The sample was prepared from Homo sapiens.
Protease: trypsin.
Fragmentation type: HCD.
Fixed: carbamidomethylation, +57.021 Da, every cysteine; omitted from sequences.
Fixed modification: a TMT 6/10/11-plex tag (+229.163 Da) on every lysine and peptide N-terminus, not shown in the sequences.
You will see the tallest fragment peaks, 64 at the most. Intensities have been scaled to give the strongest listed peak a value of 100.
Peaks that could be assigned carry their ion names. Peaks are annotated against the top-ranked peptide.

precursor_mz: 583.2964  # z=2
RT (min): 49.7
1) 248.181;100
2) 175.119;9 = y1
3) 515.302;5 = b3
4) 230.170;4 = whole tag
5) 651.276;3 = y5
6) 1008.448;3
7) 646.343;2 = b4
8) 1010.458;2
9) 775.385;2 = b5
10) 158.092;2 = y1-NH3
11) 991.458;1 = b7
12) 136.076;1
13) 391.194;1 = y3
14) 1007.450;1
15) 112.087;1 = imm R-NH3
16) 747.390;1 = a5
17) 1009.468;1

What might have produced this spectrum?
GLDMETDR - 0.90

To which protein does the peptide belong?
Helicase MOV-10 (MOV10, Q9HCE1), residues 25 to 32.

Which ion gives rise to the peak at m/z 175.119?
m/z 175.119 represents y1, namely the last residue (R), charge 1+.

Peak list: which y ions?
y1, y3 and y5.